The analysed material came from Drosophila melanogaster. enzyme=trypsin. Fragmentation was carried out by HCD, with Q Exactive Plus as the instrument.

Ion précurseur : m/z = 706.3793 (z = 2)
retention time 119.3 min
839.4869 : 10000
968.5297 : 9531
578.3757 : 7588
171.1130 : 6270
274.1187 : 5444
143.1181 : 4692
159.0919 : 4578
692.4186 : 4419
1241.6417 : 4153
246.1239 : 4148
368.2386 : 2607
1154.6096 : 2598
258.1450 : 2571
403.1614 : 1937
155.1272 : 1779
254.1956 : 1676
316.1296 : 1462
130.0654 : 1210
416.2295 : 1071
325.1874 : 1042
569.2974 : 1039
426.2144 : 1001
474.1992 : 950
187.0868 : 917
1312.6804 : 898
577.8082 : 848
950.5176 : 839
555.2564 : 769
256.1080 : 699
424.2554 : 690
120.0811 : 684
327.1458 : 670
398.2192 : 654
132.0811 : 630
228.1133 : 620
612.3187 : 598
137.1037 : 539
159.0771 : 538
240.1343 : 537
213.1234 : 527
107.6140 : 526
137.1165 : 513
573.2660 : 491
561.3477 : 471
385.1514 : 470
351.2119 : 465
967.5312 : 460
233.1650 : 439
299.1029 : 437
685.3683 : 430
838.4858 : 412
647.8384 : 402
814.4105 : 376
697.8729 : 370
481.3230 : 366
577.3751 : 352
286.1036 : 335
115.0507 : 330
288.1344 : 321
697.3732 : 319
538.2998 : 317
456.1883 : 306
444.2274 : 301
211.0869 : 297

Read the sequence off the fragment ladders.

The neutral mass calculated from the precursor m/z 706.3793 and charge 2+ is 1410.744 Da.

y ions in order from the C-terminus, measured from water plus a proton (19.018):
y1 155.1272: +136.1094 = K(+8.01)
y2 254.1956: +99.0684 = V
y3 368.2386: +114.0430 = N
y4 481.3230: +113.0844 = L/I
y5 578.3757: +97.0527 = P
y6 692.4186: +114.0429 = N
y7 839.4869: +147.0683 = F
y8 968.5297: +129.0428 = E
y9 1154.6096: +186.0799 = W
y10 1241.6417: +87.0321 = S
y11 1312.6804: +71.0387 = A
What remains between the final y ion and the whole peptide (MH+)? 99.07 = V

The b-ion series, read from the N-terminus, with a start of 1.007 (one proton):
b2 171.1130: +170.1057 = a gap, perhaps A + V, or G + L/I
b3 258.1450: +87.0320 = S
b4 444.2274: +186.0824 = W
b5 573.2660: +129.0386 = E

Match = VASWEFNPLNVK[Label:13C(6)15N(2)], mass (calc.) = 1410.739 Da. The ladders do not distinguish L from I.

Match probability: 99%
Fragment annotation: imm. F at 120.0811 | y1-H2O at 137.1165 | a2 at 143.1181 | y1 at 155.1272 | int(AS) at 159.0771 | imm. W at 159.0919 | b2 at 171.1130 | b3-H2O at 240.1343 | int(SW-CO) at 246.1239 | y2 at 254.1956 | int(SW-H2O) at 256.1080 | b3 at 258.1450 | int(SW) at 274.1187 | int(WE-CO) at 288.1344 | int(WE) at 316.1296 | int(NPL) at 325.1874 | y3-NH3 at 351.2119 | y3 at 368.2386 | int(SWE-H2O) at 385.1514 | int(SWE) at 403.1614 | a4 at 416.2295 | int(PLNV) at 424.2554 | b4-H2O at 426.2144 | b4 at 444.2274 | int(ASWE) at 474.1992 | y4 at 481.3230 | b5-H2O at 555.2564 | y5-NH3 at 561.3477 | y9-NH3^2 at 569.2974 | b5 at 573.2660 | y9^2 at 577.8082 | y5 at 578.3757 | y10-H2O^2 at 612.3187 | y11-H2O^2 at 647.8384 | y6 at 692.4186 | precursor-H2O^2 at 697.3732 | precursor-H2O^2 13C at 697.8729 | y7 at 839.4869 | y8-H2O at 950.5176 | y8 at 968.5297 | y9 at 1154.6096 | y10 at 1241.6417 | y11 at 1312.6804